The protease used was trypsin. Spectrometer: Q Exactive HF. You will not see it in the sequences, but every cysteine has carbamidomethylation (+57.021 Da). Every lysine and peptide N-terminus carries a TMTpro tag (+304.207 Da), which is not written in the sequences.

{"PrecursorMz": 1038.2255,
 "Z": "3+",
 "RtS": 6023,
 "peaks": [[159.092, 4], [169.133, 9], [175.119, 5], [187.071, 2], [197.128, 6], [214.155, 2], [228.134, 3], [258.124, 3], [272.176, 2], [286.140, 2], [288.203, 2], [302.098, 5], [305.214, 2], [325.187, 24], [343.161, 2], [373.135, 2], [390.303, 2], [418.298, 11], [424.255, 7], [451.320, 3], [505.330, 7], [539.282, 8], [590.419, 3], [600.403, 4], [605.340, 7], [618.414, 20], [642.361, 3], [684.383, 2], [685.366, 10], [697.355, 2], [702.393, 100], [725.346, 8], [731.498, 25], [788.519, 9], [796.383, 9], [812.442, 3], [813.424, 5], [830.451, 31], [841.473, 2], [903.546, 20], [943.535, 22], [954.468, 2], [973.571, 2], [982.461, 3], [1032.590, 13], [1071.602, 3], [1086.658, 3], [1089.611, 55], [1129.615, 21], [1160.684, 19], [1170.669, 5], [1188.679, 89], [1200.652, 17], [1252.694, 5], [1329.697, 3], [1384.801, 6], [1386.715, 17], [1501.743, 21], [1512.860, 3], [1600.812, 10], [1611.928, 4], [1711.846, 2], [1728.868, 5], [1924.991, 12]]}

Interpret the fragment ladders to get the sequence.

The neutral mass calculated from the precursor m/z 1038.2255 and charge 3+ is 3111.655 Da.

y ladder (C-terminus first), start = water + proton (19.018):
y1 175.119: +156.101 = R
y2 288.203: +113.084 = L/I
y(n) 605.340: +317.137 = possibly M + W (order not shown)
y(n) 702.393: +97.053 = P
y(n) 830.451: +128.058 = Q
y(n) 943.535: +113.084 = L/I
y(n) 1129.615: +186.080 = W
y(n) 1200.652: +71.037 = A
y(n) 1329.697: +129.045 = E
y(n) 1386.715: +57.018 = G
y(n) 1501.743: +115.028 = D
y(n) 1600.812: +99.069 = V
y(n) 1728.868: +128.056 = Q
y(n) 1924.991: +196.123 = possibly P + V (order not shown)
Remaining mass between the last y ion and MH+: 1187.67 = a gap (residues unknown)

From the N-terminus, the b series, with one proton (1.007) as its origin:
b1 418.298: +417.291 = L/I with the terminal +304.21
b2 505.330: +87.032 = S
b3 618.414: +113.084 = L/I
b4 731.498: +113.084 = L/I
b5 788.519: +57.021 = G
b6 903.546: +115.027 = D
b7 1032.590: +129.044 = E
b8 1089.611: +57.021 = G
b9 1188.679: +99.068 = V
b11 1384.801: +196.122 = possibly P + V (order not shown)
b12 1512.860: +128.059 = Q
b13 1611.928: +99.068 = V

The steps fix LSLLGDEGV[196.122]QVDGEAWLQP[317.137]LR, where a mass stands for residues that they leave open. Read L as L or I.

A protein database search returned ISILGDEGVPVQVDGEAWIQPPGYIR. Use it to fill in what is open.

The gap of 196.122 is PV, calculated 196.121.
The gap of 317.137 is PGY, calculated 317.138.
Calculated mass 3111.657 Da; observed 3111.655 Da.

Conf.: 99%
Labelled peaks: 159.09 [W immonium], 169.13 [VP-CO internal], 175.12 [y1], 187.07 [EG internal], 197.13 [VP internal], 228.13 [VQ internal], 258.12 [AW internal], 286.14 [LGD internal], 288.20 [y2], 302.10 [GDE internal], 305.21 [cleaved tag], 325.19 [PVQ internal], 343.16 [QVD internal], 373.14 [DGEA internal], 390.30 [a1], 418.30 [b1], 424.26 [VPVQ internal], 505.33 [b2], 539.28 [PVQVD internal], 590.42 [a3], 600.40 [b3-H2O], 605.34 [y5], 618.41 [b3], 685.37 [y6-NH3], 702.39 [y6], 731.50 [b4], 788.52 [b5], 813.42 [y7-NH3], 830.45 [y7], 903.55 [b6], 943.54 [y8], 1032.59 [b7], 1071.60 [b8-H2O], 1089.61 [b8], 1129.62 [y9], 1160.68 [a9], 1170.67 [b9-H2O], 1188.68 [b9], 1200.65 [y10], 1329.70 [y11], 1384.80 [b11], 1386.72 [y12], 1501.74 [y13], 1512.86 [b12], 1600.81 [y14], 1611.93 [b13], 1711.85 [y15-NH3], 1728.87 [y15], 1924.99 [y17]